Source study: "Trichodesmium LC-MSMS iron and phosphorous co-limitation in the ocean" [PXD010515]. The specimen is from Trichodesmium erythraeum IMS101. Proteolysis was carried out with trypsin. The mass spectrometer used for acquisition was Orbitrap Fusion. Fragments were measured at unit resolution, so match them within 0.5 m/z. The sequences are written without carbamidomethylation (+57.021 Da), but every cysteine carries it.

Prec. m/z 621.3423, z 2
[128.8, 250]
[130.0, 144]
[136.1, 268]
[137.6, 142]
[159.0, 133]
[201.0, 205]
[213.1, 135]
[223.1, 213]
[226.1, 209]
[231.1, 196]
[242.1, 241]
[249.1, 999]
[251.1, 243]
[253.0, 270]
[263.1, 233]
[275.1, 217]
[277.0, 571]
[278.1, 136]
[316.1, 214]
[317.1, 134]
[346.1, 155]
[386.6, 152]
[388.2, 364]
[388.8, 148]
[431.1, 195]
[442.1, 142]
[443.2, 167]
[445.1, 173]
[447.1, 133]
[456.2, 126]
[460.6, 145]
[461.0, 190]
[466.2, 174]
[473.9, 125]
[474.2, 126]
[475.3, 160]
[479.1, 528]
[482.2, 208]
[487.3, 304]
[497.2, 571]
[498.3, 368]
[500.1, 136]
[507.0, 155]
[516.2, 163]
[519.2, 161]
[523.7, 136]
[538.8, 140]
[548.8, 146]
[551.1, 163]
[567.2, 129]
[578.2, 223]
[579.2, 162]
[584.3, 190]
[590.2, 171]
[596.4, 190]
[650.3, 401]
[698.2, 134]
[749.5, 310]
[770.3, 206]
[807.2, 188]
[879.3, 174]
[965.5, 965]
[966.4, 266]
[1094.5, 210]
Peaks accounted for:
275.1 y2 +KK
388.2 y3 +L
487.3 y4 +V
650.3 y5 +Y
749.5 y6 +V
965.5 y8 +SE
1094.5 y9 +E
277.0 b2 +FE
346.1 b3-H2O
249.1 a2
136.1 imm. Y
966.4 y8 iso1
Leading candidate: FESEVYVLKK (0.99)
Molecular formula: C59H92N12O17
Calculated mass: 1240.6703 Da
Error: -0.2 ppm
Share of listed intensity explained: 34%
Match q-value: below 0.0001
From protein: Elongation factor Tu (tuf, Q118Z2)
Position in protein: 315-324
Order taken from the database: S3-E4